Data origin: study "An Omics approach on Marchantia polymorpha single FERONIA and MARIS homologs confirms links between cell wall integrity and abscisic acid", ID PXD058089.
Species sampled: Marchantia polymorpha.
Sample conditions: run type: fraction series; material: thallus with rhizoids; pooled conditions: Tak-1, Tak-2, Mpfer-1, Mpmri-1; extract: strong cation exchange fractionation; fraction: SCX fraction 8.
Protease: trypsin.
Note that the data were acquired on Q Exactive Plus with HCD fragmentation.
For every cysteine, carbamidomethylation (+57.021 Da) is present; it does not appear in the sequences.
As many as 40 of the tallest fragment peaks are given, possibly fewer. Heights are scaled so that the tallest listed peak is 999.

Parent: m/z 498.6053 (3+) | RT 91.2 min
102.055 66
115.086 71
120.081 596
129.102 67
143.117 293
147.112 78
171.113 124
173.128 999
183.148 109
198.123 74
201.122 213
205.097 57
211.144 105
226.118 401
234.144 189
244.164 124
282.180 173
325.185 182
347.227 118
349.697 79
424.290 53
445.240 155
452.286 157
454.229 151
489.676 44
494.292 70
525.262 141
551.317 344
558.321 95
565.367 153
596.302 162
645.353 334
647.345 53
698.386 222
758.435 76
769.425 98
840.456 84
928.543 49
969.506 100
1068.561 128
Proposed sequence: SIPQVEAAFGFLSK
Posterior probability: 0.99
Lower-ranked matches: none close
Molecular formula: C70H108N16O20
Precursor mass error: +1.0 ppm
Cleavages seen: 11 of 13
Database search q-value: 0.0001
Order not fixed by the main ion series: S1-I2, P3-Q4
Fragment matches: 173.128 -> a2, 120.081 -> immonium F, 226.118 -> internal PQ, 551.317 -> y5, 698.386 -> y6, 201.122 -> b2, 234.144 -> y2, 325.185 -> internal PQV, 596.302 -> internal PQVEAA, 454.229 -> internal PQVE, 525.262 -> internal PQVEA, 1068.561 -> y10, 347.227 -> y3, 183.148 -> internal IP-CO, 211.144 -> internal IP, 969.506 -> y9, 769.425 -> y7, 840.456 -> y8, 349.697 -> y6 2+, 147.112 -> y1, 198.123 -> internal PQ-CO, 494.292 -> y4, 129.102 -> y1-H2O, 102.055 -> immonium E, 205.097 -> internal FG, 647.345 -> y12 2+
Likely interfering peptide: AVPLALGILSISNPK (3+), giving 171.113 -> b2, 244.164 -> y2, 445.240 -> y4, 452.286 -> b5, 558.321 -> y5, 565.367 -> b6, 645.353 -> y6, 758.435 -> y7, 928.543 -> y9